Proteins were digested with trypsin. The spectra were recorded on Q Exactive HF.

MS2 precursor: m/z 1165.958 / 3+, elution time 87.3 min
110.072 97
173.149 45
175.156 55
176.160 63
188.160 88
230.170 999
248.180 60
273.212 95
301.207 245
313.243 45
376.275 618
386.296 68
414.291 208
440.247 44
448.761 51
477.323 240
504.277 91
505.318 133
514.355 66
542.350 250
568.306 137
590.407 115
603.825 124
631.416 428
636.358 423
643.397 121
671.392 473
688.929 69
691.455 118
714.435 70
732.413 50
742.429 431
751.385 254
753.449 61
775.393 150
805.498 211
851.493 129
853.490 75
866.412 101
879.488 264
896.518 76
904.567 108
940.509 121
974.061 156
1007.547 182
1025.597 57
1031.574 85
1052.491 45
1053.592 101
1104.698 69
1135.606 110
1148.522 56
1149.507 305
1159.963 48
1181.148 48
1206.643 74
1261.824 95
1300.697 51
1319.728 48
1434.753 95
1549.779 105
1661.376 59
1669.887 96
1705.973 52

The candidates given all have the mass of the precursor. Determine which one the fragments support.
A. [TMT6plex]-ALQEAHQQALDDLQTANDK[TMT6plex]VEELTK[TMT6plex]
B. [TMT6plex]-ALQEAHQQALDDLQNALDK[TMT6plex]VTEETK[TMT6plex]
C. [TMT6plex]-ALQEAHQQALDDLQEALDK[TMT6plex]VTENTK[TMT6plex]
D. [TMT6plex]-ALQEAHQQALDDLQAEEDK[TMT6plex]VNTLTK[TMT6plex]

Option D. b and y ion matches: 25 for A, 24 for B, 25 for C and 32 for D.

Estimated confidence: 99%
Annotated peaks:
m/z 230.170: whole tag
m/z 376.275: y1
m/z 671.392: b4
m/z 742.429: b5
m/z 631.416: y7^2+
m/z 879.488: b6
m/z 542.350: b3
m/z 301.207: b1
m/z 477.323: y2
m/z 805.498: y5
m/z 414.291: b2
m/z 1007.547: b7
m/z 974.061: y13^2+
m/z 775.393: b12^2+
m/z 568.306: b8^2+
m/z 851.493: a6
m/z 603.825: b9^2+
m/z 643.397: a4
m/z 691.455: y4
m/z 590.407: y3
m/z 1135.606: b8
m/z 904.567: y6
m/z 1549.779: b12
m/z 110.072: immonium H
m/z 1434.753: b11
m/z 1261.824: y7
m/z 273.212: a1
m/z 504.277: b7^2+
m/z 1031.574: y14^2+
m/z 853.490: y11^2+
m/z 1206.643: b9
m/z 714.435: a5
m/z 688.929: y8^2+
m/z 386.296: a2
m/z 514.355: a3
m/z 753.449: y9^2+
m/z 1705.973: y11
m/z 1300.697: y19-17^2+
m/z 1159.963: parent-18^3+
m/z 1319.728: b10
m/z 1181.148: y17^2+
m/z 440.247: b6^2+